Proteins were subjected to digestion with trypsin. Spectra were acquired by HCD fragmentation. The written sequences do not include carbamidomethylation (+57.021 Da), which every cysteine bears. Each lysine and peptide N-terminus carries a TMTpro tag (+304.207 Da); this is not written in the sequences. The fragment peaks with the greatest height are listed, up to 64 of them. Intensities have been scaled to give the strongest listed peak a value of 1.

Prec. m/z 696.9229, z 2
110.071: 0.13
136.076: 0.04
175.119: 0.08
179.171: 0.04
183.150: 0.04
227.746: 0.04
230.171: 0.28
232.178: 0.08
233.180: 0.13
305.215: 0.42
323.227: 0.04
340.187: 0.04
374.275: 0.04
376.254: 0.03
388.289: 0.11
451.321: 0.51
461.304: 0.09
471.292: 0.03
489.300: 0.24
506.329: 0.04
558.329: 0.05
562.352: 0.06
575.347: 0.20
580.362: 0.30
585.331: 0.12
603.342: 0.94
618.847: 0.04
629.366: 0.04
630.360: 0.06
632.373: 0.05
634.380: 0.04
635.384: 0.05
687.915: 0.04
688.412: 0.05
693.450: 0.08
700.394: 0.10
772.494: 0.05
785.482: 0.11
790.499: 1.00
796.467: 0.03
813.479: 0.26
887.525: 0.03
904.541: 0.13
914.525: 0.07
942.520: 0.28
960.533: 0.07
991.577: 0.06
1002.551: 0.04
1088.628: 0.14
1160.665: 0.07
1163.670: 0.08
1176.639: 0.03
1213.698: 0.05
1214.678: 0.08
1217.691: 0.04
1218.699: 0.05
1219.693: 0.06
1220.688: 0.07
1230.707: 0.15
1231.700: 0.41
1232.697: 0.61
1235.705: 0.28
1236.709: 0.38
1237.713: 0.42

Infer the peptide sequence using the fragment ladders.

The precursor at m/z 696.9229, charge 2+, has a neutral mass of 1391.831 Da.

y series (read from the C-terminus; start 19.018, water plus a proton):
y1 451.321: +432.303 = K(+304.21)
y2 580.362: +129.041 = E
y3 693.450: +113.088 = L/I
y4 790.499: +97.049 = P
y5 904.541: +114.042 = N
y6 991.577: +87.036 = S
Subtract the last y ion from the whole peptide (MH+): 401.26 = P with the terminal +304.21

b series, N-terminal residue first, counted from a proton (1.007):
b2 489.300: +488.293 = a gap (could be P + S, after taking off the terminal +304.21, in either order)
b3 603.342: +114.042 = N
b4 700.394: +97.052 = P
b5 813.479: +113.085 = L/I
b6 942.520: +129.041 = E
The last b ion falls 432.31 short of MH+ minus water, which corresponds to K(+304.21)

It matches PSNPLEK, which is 1391.827 Da by calculation. The ladders do not distinguish L from I.

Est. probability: 0.99
Labelled peaks: {"451.321": "y1", "580.362": "y2", "693.450": "y3", "790.499": "y4", "904.541": "y5", "991.577": "y6", "489.300": "b2", "603.342": "b3", "700.394": "b4", "813.479": "b5", "942.520": "b6", "562.352": "y2-H2O", "772.494": "y4-H2O", "471.292": "b2-H2O", "585.331": "b3-H2O", "374.275": "a1", "461.304": "a2", "575.347": "a3", "785.482": "a5", "914.525": "a6", "687.915": "prec-H2O++", "688.412": "prec-NH3++", "340.187": "internal PLE", "305.215": "whole tag"}